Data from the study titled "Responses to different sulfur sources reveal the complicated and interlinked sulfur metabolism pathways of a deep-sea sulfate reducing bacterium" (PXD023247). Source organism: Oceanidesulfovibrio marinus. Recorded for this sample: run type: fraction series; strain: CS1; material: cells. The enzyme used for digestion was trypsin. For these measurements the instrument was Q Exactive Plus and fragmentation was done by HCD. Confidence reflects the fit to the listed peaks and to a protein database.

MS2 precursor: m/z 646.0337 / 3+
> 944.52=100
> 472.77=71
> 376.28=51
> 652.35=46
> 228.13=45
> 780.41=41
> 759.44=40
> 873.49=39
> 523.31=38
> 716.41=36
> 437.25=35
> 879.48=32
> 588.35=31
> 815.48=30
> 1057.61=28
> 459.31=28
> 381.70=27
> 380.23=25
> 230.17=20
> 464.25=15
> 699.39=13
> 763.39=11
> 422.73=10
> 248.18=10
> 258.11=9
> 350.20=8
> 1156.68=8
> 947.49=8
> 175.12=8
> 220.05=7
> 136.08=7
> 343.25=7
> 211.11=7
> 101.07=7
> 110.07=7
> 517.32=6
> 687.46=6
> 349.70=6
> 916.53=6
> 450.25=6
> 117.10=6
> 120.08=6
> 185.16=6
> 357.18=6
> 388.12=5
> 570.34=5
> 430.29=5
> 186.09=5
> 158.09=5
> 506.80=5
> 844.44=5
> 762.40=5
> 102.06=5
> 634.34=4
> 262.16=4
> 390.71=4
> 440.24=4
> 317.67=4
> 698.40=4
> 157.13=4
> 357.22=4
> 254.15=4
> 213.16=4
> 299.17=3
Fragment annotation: 376.28 y1+ +K[+229.1629]; 523.31 y2+ +M[+15.9949]; 262.16 y2++; 652.35 y3+ +E; 780.41 y4+ +Q; 390.71 y4++; 879.48 y5+ +V; 440.24 y5++; 343.25 b1+ +[+229.1629]-L; 430.29 b2+ +S; 517.32 b3+ +S; 759.44 b5+ +EL; 873.49 b6+ +N; 944.52 b7+ +A; 1057.61 b8+ +I; 1156.68 b9+ +V; 459.31 y2-CH4SO+; 588.35 y3-CH4SO+; 634.34 y3-H2O+; 317.67 y3-H2O++; 716.41 y4-CH4SO+; 762.40 y4-H2O+; 763.39 y4-NH3+; 381.70 y4-H2O++; 815.48 y5-CH4SO+; 916.53 a7+; 158.09 NA-CO internal; 185.16 IV-CO internal; 186.09 NA internal; 213.16 IV internal; 228.13 LN internal; 258.11 QE internal; 299.17 LNA internal; 357.18 ELN internal; 101.07 immonium Q; 102.06 immonium E; 230.17 tag ion
Likeliest peptide: [+229.1629]-LSSELNAIVQEM[+15.9949]K[+229.1629]
Certainty: very high
Modifications: a TMT 6/10/11-plex tag on the N-terminus, oxidation on M12 and a TMT 6/10/11-plex tag on K13
Intensity explained: 72%
Bond coverage: 11 of 12
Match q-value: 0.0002
Measured neutral mass: 1935.079 Da